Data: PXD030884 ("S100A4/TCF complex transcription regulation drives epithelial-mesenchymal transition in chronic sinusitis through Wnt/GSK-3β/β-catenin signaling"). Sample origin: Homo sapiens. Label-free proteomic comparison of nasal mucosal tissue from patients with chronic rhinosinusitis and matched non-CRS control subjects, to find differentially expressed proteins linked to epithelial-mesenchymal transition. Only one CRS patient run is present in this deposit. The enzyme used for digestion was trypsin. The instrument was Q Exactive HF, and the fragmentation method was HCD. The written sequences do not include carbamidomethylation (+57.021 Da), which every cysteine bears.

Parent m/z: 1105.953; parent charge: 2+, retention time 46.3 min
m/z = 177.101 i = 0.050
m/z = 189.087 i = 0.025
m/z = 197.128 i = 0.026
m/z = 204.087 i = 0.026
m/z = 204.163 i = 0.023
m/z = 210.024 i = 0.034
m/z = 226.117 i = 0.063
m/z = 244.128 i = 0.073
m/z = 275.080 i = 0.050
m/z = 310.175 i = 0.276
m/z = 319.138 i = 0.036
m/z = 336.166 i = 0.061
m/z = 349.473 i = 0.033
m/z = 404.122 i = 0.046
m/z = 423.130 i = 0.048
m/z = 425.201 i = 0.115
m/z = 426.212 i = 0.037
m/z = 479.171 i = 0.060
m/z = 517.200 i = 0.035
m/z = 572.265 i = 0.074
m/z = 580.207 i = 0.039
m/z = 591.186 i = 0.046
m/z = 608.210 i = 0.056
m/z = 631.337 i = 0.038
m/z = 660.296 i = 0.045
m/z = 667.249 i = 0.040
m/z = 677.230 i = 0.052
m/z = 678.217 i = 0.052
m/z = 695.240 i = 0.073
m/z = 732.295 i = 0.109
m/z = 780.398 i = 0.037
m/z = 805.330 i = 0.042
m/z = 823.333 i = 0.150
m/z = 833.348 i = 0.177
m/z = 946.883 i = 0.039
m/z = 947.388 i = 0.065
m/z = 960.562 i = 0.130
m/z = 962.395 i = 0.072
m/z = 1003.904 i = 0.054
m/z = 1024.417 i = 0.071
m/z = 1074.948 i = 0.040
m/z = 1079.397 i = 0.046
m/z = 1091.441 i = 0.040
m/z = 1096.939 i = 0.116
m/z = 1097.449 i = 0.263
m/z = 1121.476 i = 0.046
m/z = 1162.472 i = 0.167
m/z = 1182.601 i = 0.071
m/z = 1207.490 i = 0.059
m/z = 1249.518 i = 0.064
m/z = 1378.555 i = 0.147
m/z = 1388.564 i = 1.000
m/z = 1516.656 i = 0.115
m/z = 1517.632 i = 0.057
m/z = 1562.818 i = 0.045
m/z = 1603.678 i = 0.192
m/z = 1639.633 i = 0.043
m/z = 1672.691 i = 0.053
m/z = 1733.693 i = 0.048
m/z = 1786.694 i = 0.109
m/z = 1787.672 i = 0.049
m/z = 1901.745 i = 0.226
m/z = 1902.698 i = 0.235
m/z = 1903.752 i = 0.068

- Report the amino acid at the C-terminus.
  Tyrosine (Y)

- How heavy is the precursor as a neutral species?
  A neutral mass of 2209.891 Da follows from (m/z − 1.00728) × 2.

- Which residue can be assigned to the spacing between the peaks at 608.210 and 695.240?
  Taking the difference yields 87.030, in agreement with serine (S), residue mass 87.032.

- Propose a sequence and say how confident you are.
  GFNCESKPEAEETCFDKY (secure)

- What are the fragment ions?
  1388.564 y11
310.175 y2
1097.449 precursor-NH3 2+
1901.745 b16
1603.678 y13
833.348 y6
1162.472 y9
823.333 b7
1378.555 b12
1096.939 precursor-H2O 2+
425.201 y3
1516.656 y12
732.295 y5
1786.694 b15
572.265 y4
695.240 b6
244.128 int(DK)
962.395 y7
947.388 y15 2+ M+1
1249.518 b11
479.171 b4
608.210 b5
1003.904 y16 2+
677.230 b6-H2O
678.217 b6-NH3
177.101 a2
275.080 int(NC)
423.130 int(CFD)
404.122 int(NCE)
591.186 b5-NH3
1639.633 b14
805.330 b7-H2O
1091.441 y8
667.249 a6
946.883 y15 2+
319.138 b3

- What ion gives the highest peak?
  m/z 1388.564 corresponds to y11, i.e. the last 11 residues (PEAEETCFDKY), charge 1+.

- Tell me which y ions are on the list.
  y2, y3, y4, y5, y6, y7, y8, y9, y11, y12, y13, y15 and y16.

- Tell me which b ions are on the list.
  b3, b4, b5, b6, b7, b11, b12, b14, b15 and b16.